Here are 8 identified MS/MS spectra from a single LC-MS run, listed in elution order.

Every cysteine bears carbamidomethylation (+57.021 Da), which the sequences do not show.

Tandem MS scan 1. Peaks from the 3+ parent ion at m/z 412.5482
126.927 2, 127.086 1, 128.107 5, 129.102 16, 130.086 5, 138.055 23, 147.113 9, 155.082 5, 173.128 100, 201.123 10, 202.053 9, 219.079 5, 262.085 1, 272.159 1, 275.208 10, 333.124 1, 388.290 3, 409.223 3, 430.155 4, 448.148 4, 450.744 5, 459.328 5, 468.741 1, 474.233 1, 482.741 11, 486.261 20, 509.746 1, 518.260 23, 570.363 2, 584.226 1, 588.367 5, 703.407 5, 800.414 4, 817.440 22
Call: SIAM[+15.9949]NDEAIKK
Confidence: 0.99
Monoisotopic mass: 1234.6227 Da | Mass error: +0.0 ppm | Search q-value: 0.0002
Ion assignments: y1-H2O = 129.102, y1-NH3 = 130.086, y1 = 147.113, a2 = 173.128, b2 = 201.123, internal AM[+15.9949] = 219.079, internal M[+15.9949]N = 262.085, b3 = 272.159, y2 = 275.208, internal AM[+15.9949]N = 333.124, y3 = 388.290, y7++ = 409.223, internal NDEA = 430.155, internal AM[+15.9949]ND = 448.148, y8-CH4SO++ = 450.744, y4 = 459.328, y8-NH3++ = 474.233, y8++ = 482.741, y9-CH4SO++ = 486.261, y9-NH3++ = 509.746, y9++ = 518.260, y5-H2O = 570.363, y5 = 588.367, y7-NH3 = 800.414, y7 = 817.440

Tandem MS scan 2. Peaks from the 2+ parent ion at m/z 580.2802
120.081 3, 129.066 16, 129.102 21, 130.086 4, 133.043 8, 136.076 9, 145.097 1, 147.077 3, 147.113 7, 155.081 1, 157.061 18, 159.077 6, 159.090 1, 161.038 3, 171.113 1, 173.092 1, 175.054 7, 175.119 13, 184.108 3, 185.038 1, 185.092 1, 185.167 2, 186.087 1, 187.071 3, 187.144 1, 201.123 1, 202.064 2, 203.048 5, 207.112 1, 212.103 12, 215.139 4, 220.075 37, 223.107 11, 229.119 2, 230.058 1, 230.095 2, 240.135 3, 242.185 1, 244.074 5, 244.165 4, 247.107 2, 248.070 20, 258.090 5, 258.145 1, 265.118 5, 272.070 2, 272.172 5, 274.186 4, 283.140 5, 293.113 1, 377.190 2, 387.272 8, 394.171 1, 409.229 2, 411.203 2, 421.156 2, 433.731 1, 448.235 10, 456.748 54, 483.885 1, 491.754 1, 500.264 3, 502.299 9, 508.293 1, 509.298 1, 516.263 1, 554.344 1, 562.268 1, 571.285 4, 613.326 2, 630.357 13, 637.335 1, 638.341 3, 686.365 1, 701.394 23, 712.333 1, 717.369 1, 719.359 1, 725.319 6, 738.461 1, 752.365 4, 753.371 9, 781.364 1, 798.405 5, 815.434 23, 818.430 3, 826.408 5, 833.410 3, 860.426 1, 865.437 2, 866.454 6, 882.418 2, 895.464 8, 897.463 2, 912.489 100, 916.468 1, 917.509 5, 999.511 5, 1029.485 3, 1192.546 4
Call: CSPNAQDLVR
Confidence: 0.99
Monoisotopic mass: 1158.5452 Da | Mass error: +0.6 ppm | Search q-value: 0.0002
Ion assignments: a1 = 133.043, y1 = 175.119, internal PN-CO = 184.108, internal SP = 185.092, internal NA = 186.087, internal DL-CO = 201.123, internal PN = 212.103, a2 = 220.075, internal DL = 229.119, b2-H2O = 230.058, b2 = 248.070, y2 = 274.186, internal PNA = 283.140, y3 = 387.272, y8-NH3++ = 448.235, y8++ = 456.748, y9-NH3++ = 491.754, y9++ = 500.264, y4 = 502.299, y5-NH3 = 613.326, y5 = 630.357, y6 = 701.394, y7-NH3 = 798.405, y7 = 815.434, y8-NH3 = 895.464, y8 = 912.489

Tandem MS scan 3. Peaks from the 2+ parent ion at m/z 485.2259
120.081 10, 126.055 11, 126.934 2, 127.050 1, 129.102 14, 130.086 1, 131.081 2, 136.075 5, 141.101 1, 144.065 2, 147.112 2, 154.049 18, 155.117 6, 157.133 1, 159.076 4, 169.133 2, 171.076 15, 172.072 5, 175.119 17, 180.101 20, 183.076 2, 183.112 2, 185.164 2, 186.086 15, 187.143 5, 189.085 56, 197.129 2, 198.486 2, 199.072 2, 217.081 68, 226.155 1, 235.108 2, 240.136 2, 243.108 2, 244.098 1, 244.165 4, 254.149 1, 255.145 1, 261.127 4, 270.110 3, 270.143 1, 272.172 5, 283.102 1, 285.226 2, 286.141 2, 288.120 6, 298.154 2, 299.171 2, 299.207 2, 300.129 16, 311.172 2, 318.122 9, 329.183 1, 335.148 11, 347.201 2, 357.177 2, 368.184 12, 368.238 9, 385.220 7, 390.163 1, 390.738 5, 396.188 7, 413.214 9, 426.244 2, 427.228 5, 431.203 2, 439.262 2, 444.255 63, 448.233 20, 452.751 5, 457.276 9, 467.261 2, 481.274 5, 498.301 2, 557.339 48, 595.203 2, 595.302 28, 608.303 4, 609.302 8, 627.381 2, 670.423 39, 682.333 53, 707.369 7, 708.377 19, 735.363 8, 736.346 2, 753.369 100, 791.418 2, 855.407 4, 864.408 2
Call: SEASFICR
Confidence: 0.99
Monoisotopic mass: 968.4386 Da | Mass error: -1.4 ppm | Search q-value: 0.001 | From protein: Sushi, von Willebrand factor type A, EGF and pentraxin domain-containing protein 1 (SVEP1, A0A2B4SMY1) | Residues: 1129-1136
Ion assignments: imm(F) = 120.081, internal AS-CO = 131.081, internal AS = 159.076, y1 = 175.119, a2 = 189.085, b2-H2O = 199.072, b2 = 217.081, internal SF = 235.108, b3-H2O = 270.110, b3 = 288.120, y4++ = 298.154, y2-NH3 = 318.122, y2 = 335.148, y6-H2O++ = 368.184, y3-NH3 = 431.203, y3 = 448.233, y4 = 595.302, y5 = 682.333, y6-H2O = 735.363, y6-NH3 = 736.346, y6 = 753.369, y7-H2O = 864.408

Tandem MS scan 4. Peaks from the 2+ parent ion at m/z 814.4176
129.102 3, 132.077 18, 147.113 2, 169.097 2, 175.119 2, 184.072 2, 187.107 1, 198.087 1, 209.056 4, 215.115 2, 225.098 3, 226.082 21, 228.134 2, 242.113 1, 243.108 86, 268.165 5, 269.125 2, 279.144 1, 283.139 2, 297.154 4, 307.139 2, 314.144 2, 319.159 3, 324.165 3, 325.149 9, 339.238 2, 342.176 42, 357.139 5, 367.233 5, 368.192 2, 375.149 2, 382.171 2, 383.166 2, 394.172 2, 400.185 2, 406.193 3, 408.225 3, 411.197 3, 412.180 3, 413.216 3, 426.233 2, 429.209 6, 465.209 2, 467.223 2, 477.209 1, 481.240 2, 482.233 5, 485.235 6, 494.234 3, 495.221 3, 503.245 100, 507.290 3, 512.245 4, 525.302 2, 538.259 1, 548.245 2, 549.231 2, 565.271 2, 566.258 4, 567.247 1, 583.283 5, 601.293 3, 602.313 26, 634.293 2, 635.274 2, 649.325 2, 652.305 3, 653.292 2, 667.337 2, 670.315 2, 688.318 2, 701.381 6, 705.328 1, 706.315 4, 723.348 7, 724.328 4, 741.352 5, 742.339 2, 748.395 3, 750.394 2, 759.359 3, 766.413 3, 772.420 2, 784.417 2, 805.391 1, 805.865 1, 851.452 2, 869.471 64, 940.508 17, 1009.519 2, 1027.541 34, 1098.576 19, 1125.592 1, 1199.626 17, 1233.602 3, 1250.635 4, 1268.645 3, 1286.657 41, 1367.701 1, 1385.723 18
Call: NQVSTASAPAVVPSGDK
Confidence: 0.99
Monoisotopic mass: 1626.8213 Da | Mass error: -0.4 ppm | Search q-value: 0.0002
Ion assignments: y1-H2O = 129.102, y1 = 147.113, internal AP = 169.097, internal VS = 187.107, a2 = 215.115, b2-H2O = 225.098, b2-NH3 = 226.082, internal QV = 228.134, internal PSG = 242.113, b2 = 243.108, internal PAV = 268.165, y3 = 319.159, b3-H2O = 324.165, b3-NH3 = 325.149, b3 = 342.176, internal PSGD = 357.139, internal PAVV = 367.233, y4 = 406.193, b4-H2O = 411.197, b4-NH3 = 412.180, y9-H2O++ = 426.233, b4 = 429.209, y5-H2O = 485.235, y5 = 503.245, b5-H2O = 512.245, b6-H2O = 583.283, b6 = 601.293, y6 = 602.313, b7-H2O = 670.315, b7 = 688.318, y7 = 701.381, b8-H2O = 741.352, b8-NH3 = 742.339, y16-H2O++ = 748.395, b8 = 759.359, y8 = 772.420, y9-H2O = 851.452, y9 = 869.471, y10 = 940.508, y11 = 1027.541, y12 = 1098.576, b12 = 1125.592, y13 = 1199.626, y14-H2O = 1268.645, y14 = 1286.657, y15 = 1385.723

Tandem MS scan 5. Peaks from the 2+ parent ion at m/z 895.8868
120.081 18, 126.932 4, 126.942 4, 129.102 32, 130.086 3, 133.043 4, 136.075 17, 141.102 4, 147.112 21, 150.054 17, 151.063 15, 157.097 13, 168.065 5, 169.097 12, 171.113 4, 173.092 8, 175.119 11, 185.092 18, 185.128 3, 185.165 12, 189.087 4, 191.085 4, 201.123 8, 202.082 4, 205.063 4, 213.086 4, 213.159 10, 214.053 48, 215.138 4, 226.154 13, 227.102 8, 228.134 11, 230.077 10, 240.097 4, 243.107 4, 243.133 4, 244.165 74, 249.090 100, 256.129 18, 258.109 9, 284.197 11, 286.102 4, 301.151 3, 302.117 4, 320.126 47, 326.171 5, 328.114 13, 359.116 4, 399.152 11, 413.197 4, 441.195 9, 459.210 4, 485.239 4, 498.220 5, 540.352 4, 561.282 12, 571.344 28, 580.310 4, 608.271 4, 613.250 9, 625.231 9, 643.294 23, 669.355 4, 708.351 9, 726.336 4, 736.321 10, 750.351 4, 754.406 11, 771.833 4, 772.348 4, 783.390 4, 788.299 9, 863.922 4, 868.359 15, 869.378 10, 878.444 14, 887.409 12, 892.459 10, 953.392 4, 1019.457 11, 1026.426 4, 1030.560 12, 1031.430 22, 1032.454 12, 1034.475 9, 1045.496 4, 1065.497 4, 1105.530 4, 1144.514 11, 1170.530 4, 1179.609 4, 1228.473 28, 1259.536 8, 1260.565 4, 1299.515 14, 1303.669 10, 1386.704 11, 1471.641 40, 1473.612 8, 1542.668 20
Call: TM[+15.9949]APDDLYCFTTDPK
Confidence: 0.99
Monoisotopic mass: 1789.7539 Da | Mass error: +2.9 ppm | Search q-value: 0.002
Ion assignments: imm(F) = 120.081, y1-H2O = 129.102, y1-NH3 = 130.086, imm(C(cam)) = 133.043, imm(Y) = 136.075, y1 = 147.112, b2-CH4SO = 185.092, y2-H2O = 226.154, y2 = 244.165, b2 = 249.090, b3-CH4SO = 256.129, b3-H2O = 302.117, b3 = 320.126, internal PDD = 328.114, internal PDDL = 441.195, y5 = 561.282, y6 = 708.351, y12++ = 736.321, y13++ = 771.833, y8 = 1031.430, y9 = 1144.514, y10 = 1259.536, y12 = 1471.641, y13 = 1542.668

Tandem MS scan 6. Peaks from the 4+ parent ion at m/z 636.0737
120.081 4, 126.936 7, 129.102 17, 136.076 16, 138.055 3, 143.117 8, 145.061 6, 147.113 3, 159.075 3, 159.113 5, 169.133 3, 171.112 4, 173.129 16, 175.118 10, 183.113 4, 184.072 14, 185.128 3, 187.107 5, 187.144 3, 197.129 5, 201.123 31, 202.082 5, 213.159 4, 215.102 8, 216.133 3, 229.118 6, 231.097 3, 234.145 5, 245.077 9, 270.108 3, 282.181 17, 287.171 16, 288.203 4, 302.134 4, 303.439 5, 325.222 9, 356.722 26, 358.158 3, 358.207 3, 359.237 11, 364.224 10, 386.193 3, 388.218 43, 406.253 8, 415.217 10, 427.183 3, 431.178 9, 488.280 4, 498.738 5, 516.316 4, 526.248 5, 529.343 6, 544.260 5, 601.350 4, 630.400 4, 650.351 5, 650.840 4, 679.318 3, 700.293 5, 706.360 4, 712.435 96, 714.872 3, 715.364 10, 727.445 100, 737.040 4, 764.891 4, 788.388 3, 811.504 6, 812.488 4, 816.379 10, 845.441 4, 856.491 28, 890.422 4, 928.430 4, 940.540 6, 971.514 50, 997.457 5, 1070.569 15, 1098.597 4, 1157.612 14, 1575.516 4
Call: GSGLANRCPTVESNGTEVPVKPGSK
Confidence: 0.99
Monoisotopic mass: 2540.2653 Da | Mass error: +0.2 ppm | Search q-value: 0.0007
Ion assignments: y1-H2O = 129.102, b2 = 145.061, y1 = 147.113, b3-H2O = 184.072, b3 = 202.082, y2-H2O = 216.133, y2 = 234.145, internal PVK = 325.222, y7++ = 356.722, y4 = 388.218, y8++ = 406.253, internal NRC = 431.178, b10-H2O++ = 498.738, y5 = 516.316, y13++ = 650.351, y14-NH3++ = 706.360, y7 = 712.435, y14++ = 714.872, a8 = 788.388, y8 = 811.504, b8 = 816.379, y9 = 940.540, b10-NH3 = 997.457

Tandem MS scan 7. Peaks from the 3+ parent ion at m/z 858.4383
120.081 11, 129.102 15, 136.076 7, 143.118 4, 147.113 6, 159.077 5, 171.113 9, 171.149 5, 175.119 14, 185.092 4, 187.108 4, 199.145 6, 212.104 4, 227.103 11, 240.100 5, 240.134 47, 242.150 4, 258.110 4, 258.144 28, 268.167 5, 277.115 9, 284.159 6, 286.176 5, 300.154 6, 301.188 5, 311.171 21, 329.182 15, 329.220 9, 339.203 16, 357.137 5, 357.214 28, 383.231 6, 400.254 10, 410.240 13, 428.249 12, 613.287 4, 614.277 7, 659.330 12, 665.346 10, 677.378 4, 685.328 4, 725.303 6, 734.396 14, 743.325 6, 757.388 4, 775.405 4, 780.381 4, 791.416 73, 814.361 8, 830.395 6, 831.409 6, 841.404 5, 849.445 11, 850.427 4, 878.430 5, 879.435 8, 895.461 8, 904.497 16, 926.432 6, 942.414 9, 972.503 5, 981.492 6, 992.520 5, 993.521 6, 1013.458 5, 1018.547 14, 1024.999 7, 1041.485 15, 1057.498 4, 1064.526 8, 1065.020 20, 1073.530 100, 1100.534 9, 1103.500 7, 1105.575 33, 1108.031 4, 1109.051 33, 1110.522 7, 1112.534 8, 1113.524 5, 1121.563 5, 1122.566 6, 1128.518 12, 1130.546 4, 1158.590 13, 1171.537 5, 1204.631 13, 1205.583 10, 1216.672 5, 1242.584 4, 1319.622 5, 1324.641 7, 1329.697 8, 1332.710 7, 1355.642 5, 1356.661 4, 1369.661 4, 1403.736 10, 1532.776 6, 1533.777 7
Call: ASVVAPSGDEKEAQVSNLGGGNFAIR
Confidence: 0.99
Monoisotopic mass: 2572.2881 Da | Mass error: +1.9 ppm | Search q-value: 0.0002
Ion assignments: imm(F) = 120.081, internal VA-CO = 143.118, b2 = 159.077, internal VA = 171.113, internal VV-CO = 171.149, y1 = 175.119, internal PS = 185.092, internal SV = 187.108, internal VV = 199.145, b3-H2O = 240.134, b3 = 258.144, internal VAP = 268.167, internal SVV = 286.176, internal KEA-H2O = 311.171, internal KEA = 329.182, a4 = 329.220, b4-H2O = 339.203, b4 = 357.214, a5 = 400.254, b5-H2O = 410.240, b5 = 428.249, internal PSGDEK = 614.277, y6 = 677.378, b14++ = 685.328, y7 = 734.396, y8 = 791.416, y17++ = 895.461, y9 = 904.497, y19++ = 981.492, y10 = 1018.547, y20++ = 1024.999, y21-H2O++ = 1064.526, y21-NH3++ = 1065.020, y21++ = 1073.530, y22-NH3++ = 1100.534, y11 = 1105.575, b23++ = 1108.031, y22++ = 1109.051, y23++ = 1158.590, y12 = 1204.631, y13 = 1332.710, b14 = 1369.661, y14 = 1403.736, y15 = 1532.776, y15 13C = 1533.777

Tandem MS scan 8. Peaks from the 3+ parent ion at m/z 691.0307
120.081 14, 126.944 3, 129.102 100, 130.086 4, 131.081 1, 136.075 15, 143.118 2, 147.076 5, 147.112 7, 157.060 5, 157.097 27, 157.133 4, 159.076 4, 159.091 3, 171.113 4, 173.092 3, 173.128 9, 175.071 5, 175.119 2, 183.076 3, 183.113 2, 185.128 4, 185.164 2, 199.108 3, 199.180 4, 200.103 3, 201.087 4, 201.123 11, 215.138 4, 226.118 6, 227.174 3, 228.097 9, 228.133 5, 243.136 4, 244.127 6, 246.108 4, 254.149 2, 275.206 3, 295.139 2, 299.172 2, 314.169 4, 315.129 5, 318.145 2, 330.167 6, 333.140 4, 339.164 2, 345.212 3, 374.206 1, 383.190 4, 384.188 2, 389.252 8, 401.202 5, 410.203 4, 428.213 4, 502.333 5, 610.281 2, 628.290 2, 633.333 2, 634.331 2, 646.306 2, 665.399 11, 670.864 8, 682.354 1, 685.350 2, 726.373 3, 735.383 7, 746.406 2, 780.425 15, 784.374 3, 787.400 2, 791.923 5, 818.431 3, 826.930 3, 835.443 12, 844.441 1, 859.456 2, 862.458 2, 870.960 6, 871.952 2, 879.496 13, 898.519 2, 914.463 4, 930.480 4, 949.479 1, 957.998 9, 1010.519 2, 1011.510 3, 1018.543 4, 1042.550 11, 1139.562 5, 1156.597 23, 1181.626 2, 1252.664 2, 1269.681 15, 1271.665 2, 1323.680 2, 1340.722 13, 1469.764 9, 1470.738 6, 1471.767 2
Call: GVSSASLEALNYVDYLNKK
Confidence: 0.99
Monoisotopic mass: 2070.0633 Da | Mass error: +3.3 ppm | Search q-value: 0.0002
Ion assignments: a2 = 129.102, y1-NH3 = 130.086, internal SA-CO = 131.081, imm(Y) = 136.075, internal SS-CO = 147.076, y1 = 147.112, internal SS-H2O = 157.060, b2 = 157.097, internal AL-CO = 157.133, internal SA = 159.076, internal EA-CO = 173.092, internal SL-CO = 173.128, internal SS = 175.071, internal EA-H2O = 183.076, internal SL-H2O = 183.113, internal AL = 185.128, internal EA = 201.087, internal SL = 201.123, internal LE-CO = 215.138, b3-H2O = 226.118, internal SSA-H2O = 228.097, internal LN = 228.133, internal LE = 243.136, b3 = 244.127, internal SSA = 246.108, y2 = 275.206, internal ALN = 299.172, internal LEA = 314.169, internal SLE = 330.167, internal SSAS = 333.140, b5-H2O = 384.188, y3 = 389.252, internal ASLE = 401.202, internal EALN = 428.213, y4 = 502.333, y5 = 665.399, y11++ = 670.864, prec-NH3+++ = 685.350, y12-H2O++ = 726.373, y12++ = 735.383, y6 = 780.425, b9-H2O = 784.374, y13++ = 791.923, y14-NH3++ = 826.930, y14++ = 835.443, y7-NH3 = 862.458, y15++ = 870.960, y7 = 879.496, y16++ = 914.463, y17-NH3++ = 949.479, y17++ = 957.998, b11-H2O = 1011.510, y8 = 1042.550, y9-NH3 = 1139.562, y9 = 1156.597, y10-NH3 = 1252.664, y10 = 1269.681, y11-NH3 = 1323.680, y11 = 1340.722, y12 = 1469.764

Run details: Proteolysis was carried out with trypsin. Fragmentation was done with HCD.